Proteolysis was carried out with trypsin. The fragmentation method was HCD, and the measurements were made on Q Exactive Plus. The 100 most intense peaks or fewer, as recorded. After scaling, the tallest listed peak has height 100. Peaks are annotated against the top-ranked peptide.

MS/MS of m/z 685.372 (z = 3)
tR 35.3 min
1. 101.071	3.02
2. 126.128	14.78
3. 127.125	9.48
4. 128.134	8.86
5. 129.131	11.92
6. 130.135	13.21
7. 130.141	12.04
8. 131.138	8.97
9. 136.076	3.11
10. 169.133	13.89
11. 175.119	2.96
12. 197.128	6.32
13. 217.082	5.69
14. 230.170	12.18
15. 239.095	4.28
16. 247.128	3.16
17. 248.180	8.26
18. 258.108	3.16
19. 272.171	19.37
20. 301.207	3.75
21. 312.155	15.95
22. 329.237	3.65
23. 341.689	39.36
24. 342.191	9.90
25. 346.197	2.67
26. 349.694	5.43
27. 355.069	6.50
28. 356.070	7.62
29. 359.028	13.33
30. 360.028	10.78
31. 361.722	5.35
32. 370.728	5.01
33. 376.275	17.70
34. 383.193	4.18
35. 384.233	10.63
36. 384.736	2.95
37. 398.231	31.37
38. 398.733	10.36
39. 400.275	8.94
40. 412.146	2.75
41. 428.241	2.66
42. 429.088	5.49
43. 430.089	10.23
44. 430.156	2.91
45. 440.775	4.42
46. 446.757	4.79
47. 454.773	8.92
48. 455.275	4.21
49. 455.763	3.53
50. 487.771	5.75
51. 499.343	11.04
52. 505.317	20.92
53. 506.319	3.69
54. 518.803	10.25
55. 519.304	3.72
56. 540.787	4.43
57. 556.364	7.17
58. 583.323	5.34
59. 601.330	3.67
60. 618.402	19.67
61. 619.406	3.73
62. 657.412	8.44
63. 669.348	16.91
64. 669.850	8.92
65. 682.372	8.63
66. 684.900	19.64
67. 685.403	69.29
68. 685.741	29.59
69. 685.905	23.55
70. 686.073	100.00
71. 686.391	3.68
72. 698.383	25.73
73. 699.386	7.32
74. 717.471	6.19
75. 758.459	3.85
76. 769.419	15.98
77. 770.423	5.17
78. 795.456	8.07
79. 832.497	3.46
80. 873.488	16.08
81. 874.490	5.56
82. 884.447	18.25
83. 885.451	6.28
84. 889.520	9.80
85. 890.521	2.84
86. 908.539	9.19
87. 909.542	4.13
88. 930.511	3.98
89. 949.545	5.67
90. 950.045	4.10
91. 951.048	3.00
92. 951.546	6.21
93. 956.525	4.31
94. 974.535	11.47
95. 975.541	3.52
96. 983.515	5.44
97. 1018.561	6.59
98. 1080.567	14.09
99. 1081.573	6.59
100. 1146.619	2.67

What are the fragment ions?
175.119 = y_1 +R, 272.171 = y_2 +P, 601.330 = y_5 +SLE, 698.383 = y_6 +P, 349.694 = y_6^2, 769.419 = y_7 +A, 884.447 = y_8 +D, 983.515 = y_9 +V, 1080.567 = y_10 +P, 540.787 = y_10^2, 301.207 = b_1 +(+229.16)-A, 400.275 = b_2 +V, 499.343 = b_3 +V, 556.364 = b_4 +G, 657.412 = b_5 +T, 758.459 = b_6 +T, 873.488 = b_7 +D, 974.535 = b_8 +T, 583.323 = y_5-18, 956.525 = b_8-18, 312.155 = PVD internal, 383.193 = PVDA internal, 230.170 = cleaved tag, 126.128 = reporter ion, 127.125 = reporter ion, 128.134 = reporter ion, 129.131 = reporter ion, 130.135 = reporter ion, 130.141 = reporter ion, 131.138 = reporter ion, 699.386 = y_6 isotope, 770.423 = y_7 isotope, 874.490 = b_7 isotope, 885.451 = y_8 isotope, 975.541 = b_8 isotope, 1081.573 = y_10 isotope

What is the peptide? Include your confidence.
(+229.16)-AVVGTTDTPVDAPSLEPR - near certain, 99%

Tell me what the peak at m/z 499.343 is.
m/z 499.343 = b_3; the first 3 residues (AVV), charge 1+.